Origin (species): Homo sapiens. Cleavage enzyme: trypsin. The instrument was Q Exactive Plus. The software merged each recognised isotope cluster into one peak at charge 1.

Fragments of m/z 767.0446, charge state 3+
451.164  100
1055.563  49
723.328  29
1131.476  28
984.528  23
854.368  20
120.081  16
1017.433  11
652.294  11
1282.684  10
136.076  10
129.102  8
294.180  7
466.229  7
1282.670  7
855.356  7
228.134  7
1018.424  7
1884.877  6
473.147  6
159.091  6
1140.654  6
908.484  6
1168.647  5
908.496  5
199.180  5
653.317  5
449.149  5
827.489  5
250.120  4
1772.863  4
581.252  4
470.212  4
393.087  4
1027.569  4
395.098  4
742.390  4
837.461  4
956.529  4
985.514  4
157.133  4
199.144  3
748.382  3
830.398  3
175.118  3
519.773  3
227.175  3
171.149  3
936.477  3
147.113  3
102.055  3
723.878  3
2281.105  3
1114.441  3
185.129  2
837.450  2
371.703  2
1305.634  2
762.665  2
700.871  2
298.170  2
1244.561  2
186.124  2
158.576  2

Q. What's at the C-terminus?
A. Lysine [K].

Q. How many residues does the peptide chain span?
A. Length: 20 residues.

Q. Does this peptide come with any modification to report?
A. The answer is no.

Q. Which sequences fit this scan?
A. FPNRLNLEAINYMAADGDFK - 99%

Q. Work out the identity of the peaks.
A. 147.113 y1 | 294.180 y2 | 466.229 y4 | 581.252 y5 | 652.294 y6 | 723.328 y7 | 854.368 y8 | 1017.433 y9 | 1131.476 y10 | 1244.561 y11 | 371.703 b6^2 | 984.528 b8 | 1055.563 b9 | 1168.647 b10 | 1282.684 b11 | 129.102 y1-18 | 1114.441 y10-17 | 519.773 b9-17^2 | 956.529 a8 | 1027.569 a9 | 1140.654 a10 | 157.133 internal AI-28 | 185.129 internal AI | 228.134 internal LN | 102.055 imm E | 120.081 imm F | 136.076 imm Y

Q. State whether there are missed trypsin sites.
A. Missed after R4; count 1.

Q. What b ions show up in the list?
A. b6, b8, b9, b10 and b11.

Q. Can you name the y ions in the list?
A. y1, y2, y4, y5, y6, y7, y8, y9, y10 and y11.